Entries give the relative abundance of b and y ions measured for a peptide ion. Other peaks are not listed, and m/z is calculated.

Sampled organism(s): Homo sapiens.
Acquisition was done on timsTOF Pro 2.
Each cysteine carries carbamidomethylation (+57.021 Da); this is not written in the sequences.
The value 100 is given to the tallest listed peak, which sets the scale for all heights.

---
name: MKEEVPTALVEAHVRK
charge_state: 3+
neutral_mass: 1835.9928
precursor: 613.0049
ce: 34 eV
peaks:
- [511.809, 100, "y9^2"]
- [951.573, 91, "y8"]
- [1022.611, 80, "y9"]
- [610.859, 78, "y11^2"]
- [419.748, 75, "y7^2"]
- [305.693, 74, "y5^2"]
- [838.489, 74, "y7"]
- [724.915, 70, "y13^2"]
- [853.483, 62, "y15^2"]
- [476.290, 62, "y8^2"]
- [260.143, 60, "b2"]
- [789.436, 59, "y14^2"]
- [402.282, 54, "y3"]
- [610.378, 51, "y5"]
- [617.296, 50, "b5"]
- [660.393, 50, "y12^2"]
- [389.185, 49, "b3"]
- [714.349, 49, "b6"]
- [303.214, 48, "y2"]
- [886.434, 48, "b8"]
- [815.397, 46, "b7"]
- [739.421, 41, "y6"]
- [1220.711, 34, "y11"]
- [999.518, 27, "b9"]
- [1123.658, 25, "y10"]
- [539.341, 7, "y4"]

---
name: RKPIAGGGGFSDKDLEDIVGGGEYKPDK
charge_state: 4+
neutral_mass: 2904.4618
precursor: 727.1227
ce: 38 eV
peaks:
- [872.437, 100, "b17^2"]
- [680.420, 91, "b7"]
- [447.222, 86, "y8^2"]
- [262.140, 71, "y2"]
- [750.402, 65, "b15^2"]
- [525.267, 63, "y10^2"]
- [928.979, 57, "b18^2"]
- [475.733, 56, "y9^2"]
- [814.923, 50, "b16^2"]
- [359.193, 48, "y3"]
- [1049.526, 48, "y10"]
- [1162.610, 48, "y11"]
- [639.322, 47, "y12^2"]
- [581.809, 45, "y11^2"]
- [779.393, 42, "y6"]
- [1210.098, 42, "b24^2"]
- [397.735, 41, "b9^2"]
- [950.458, 39, "y9"]
- [1056.510, 39, "y19^2"]
- [982.976, 38, "y18^2"]
- [836.415, 37, "y7"]
- [1170.553, 37, "y23^2"]
- [572.299, 37, "b12^2"]
- [1064.045, 37, "b22^2"]
- [623.399, 35, "b6"]
- [650.351, 34, "y5"]
- [693.860, 31, "b14^2"]
- [487.287, 30, "y4"]
- [794.463, 30, "b9"]
- [1128.566, 28, "b23^2"]
- [1277.637, 28, "y12"]
- [760.386, 26, "y14^2"]
- [978.513, 26, "b19^2"]
- [941.532, 22, "b10"]
- [893.436, 20, "y8"]
- [737.442, 17, "b8"]
- [1028.564, 13, "b11"]
- [495.340, 12, "b4"]
- [703.844, 6, "y13^2"]

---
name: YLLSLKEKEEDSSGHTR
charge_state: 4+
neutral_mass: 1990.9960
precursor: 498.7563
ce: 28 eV
peaks:
- [801.890, 100, "y14^2"]
- [888.381, 83, "y8"]
- [1017.423, 79, "y9"]
- [322.659, 73, "y6^2"]
- [858.432, 59, "y15^2"]
- [759.338, 57, "y7"]
- [557.279, 56, "y5"]
- [701.831, 50, "y12^2"]
- [644.311, 19, "y6"]
- [470.247, 10, "y4"]

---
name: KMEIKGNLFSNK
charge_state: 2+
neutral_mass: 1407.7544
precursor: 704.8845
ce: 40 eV
peaks:
- [1149.626, 100, "y10"]
- [260.143, 94, "b2"]
- [389.185, 64, "b3"]
- [502.269, 60, "b4"]
- [1020.584, 48, "y9"]
- [907.500, 44, "y8"]

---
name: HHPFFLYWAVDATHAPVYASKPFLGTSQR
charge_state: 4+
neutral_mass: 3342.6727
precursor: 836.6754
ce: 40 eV
peaks:
- [517.293, 100, "y9^2"]
- [1128.541, 96, "b8"]
- [404.719, 93, "y7^2"]
- [905.484, 81, "y8"]
- [1073.058, 81, "y20^2"]
- [1201.616, 63, "y22^2"]
- [1112.542, 61, "b19^2"]
- [811.438, 59, "y15^2"]
- [677.859, 58, "y12^2"]
- [1033.579, 58, "y9"]
- [1077.023, 57, "b18^2"]
- [1199.578, 55, "b9"]
- [1283.148, 54, "y23^2"]
- [775.920, 52, "y14^2"]
- [600.293, 50, "b9^2"]
- [808.431, 49, "y7"]
- [942.462, 38, "b7"]
- [1298.647, 20, "b10"]

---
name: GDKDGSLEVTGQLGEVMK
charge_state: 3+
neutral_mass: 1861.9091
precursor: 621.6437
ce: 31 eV
peaks:
- [451.217, 100, "b9^2"]
- [530.251, 93, "b11^2"]
- [802.358, 93, "b8"]
- [506.264, 90, "y4"]
- [901.426, 89, "b9"]
- [861.450, 82, "y8"]
- [676.370, 81, "y6"]
- [377.222, 79, "y3"]
- [563.286, 76, "y5"]
- [595.808, 75, "y11^2"]
- [402.718, 72, "y7^2"]
- [531.287, 62, "y10^2"]
- [962.498, 62, "y9"]
- [1187.554, 57, "b12"]
- [1061.566, 55, "y10"]
- [560.231, 54, "b6"]
- [1059.495, 52, "b11"]
- [401.682, 51, "b8^2"]
- [673.315, 51, "b7"]
- [481.752, 38, "y9^2"]
- [804.428, 35, "y7"]
- [1002.474, 30, "b10"]
- [501.741, 23, "b10^2"]
- [473.199, 14, "b5"]
- [1190.609, 11, "y11"]

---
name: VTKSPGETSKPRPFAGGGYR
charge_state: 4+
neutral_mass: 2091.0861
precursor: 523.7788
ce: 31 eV
peaks:
- [539.283, 100, "y10^2"]
- [838.929, 72, "y16^2"]
- [697.370, 69, "y13^2"]
- [761.892, 58, "y14^2"]
- [508.275, 41, "b10^2"]
- [882.445, 41, "y17^2"]
- [646.847, 38, "y12^2"]
- [790.402, 37, "y15^2"]
- [452.225, 33, "y4"]
- [603.331, 32, "y11^2"]
- [824.405, 28, "y8"]
- [556.801, 21, "b11^2"]
- [416.250, 21, "b4"]
- [350.187, 20, "b7^2"]
- [570.325, 18, "b6"]
- [699.367, 18, "b7"]
- [509.247, 18, "y5"]
- [727.352, 17, "y7"]
- [580.284, 15, "y6"]
- [800.415, 14, "b8"]
- [887.447, 13, "b9"]

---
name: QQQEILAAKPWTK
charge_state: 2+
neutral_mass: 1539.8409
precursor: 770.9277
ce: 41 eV
peaks:
- [514.226, 100, "b4"]
- [531.293, 80, "y4"]
- [914.546, 73, "y8"]
- [730.425, 66, "y6"]
- [627.310, 58, "b5"]
- [801.462, 58, "y7"]
- [257.124, 55, "b2"]
- [659.388, 44, "y5"]
- [248.160, 37, "y2"]
- [740.394, 36, "b6"]
- [811.431, 36, "b7"]
- [882.468, 35, "b8"]
- [1027.630, 29, "y9"]
- [1010.563, 29, "b9"]
- [434.240, 28, "y3"]
- [1293.695, 28, "b11"]
- [1284.731, 23, "y11"]
- [385.183, 21, "b3"]
- [1156.672, 18, "y10"]
- [1107.616, 16, "b10"]

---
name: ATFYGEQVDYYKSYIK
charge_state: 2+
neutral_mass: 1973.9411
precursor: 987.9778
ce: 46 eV
peaks:
- [638.387, 100, "y5"]
- [1552.695, 99, "b13"]
- [483.224, 90, "b4"]
- [510.292, 86, "y4"]
- [1492.732, 83, "y12"]
- [1079.541, 72, "y8"]
- [1178.609, 72, "y9"]
- [964.514, 69, "y7"]
- [1435.710, 56, "y11"]
- [1306.668, 46, "y10"]
- [1337.568, 44, "b11"]
- [1655.795, 25, "y13"]